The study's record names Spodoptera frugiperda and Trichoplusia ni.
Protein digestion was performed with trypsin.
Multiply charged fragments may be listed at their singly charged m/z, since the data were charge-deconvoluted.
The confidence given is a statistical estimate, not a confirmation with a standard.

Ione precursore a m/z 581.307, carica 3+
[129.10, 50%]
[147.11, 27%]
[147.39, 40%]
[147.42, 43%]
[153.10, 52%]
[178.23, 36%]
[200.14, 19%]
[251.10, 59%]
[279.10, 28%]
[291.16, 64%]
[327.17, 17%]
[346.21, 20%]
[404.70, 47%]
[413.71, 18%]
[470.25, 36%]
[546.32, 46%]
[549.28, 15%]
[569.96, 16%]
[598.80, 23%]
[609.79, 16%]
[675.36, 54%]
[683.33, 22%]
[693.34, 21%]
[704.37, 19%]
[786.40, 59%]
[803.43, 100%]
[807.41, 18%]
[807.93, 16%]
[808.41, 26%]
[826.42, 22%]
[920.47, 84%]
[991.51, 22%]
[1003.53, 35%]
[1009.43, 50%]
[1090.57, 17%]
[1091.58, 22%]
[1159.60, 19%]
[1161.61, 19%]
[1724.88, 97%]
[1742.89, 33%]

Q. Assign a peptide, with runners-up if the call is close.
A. KSEVHASSLQESLAQK (very strong, 99%)

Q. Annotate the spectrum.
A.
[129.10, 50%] [y1-H2O]
[147.11, 27%] [y1]
[147.39, 40%] [none]
[147.42, 43%] [none]
[153.10, 52%] [none]
[178.23, 36%] [none]
[200.14, 19%] [none]
[251.10, 59%] [none]
[279.10, 28%] [none]
[291.16, 64%] [b5++]
[327.17, 17%] [none]
[346.21, 20%] [y3]
[404.70, 47%] [b8-H2O++]
[413.71, 18%] [b8++]
[470.25, 36%] [b9++]
[546.32, 46%] [y5]
[549.28, 15%] [none]
[569.96, 16%] [none]
[598.80, 23%] [b11++]
[609.79, 16%] [none]
[675.36, 54%] [y6]
[683.33, 22%] [none]
[693.34, 21%] [none]
[704.37, 19%] [none]
[786.40, 59%] [y7-NH3]
[803.43, 100%] [y7]
[807.41, 18%] [y15++]
[807.93, 16%] [none]
[808.41, 26%] [b8-H2O]
[826.42, 22%] [b8]
[920.47, 84%] [none]
[991.51, 22%] [none]
[1003.53, 35%] [y9]
[1009.43, 50%] [none]
[1090.57, 17%] [y10]
[1091.58, 22%] [none]
[1159.60, 19%] [none]
[1161.61, 19%] [y11]
[1724.88, 97%] [none]
[1742.89, 33%] [none]

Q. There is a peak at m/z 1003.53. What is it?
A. Assignment for m/z 1003.53: y9, i.e. the last 9 residues (SLQESLAQK), charge 1+.

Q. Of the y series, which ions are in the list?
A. y1, y3, y5, y6, y7, y9, y10, y11 and y15.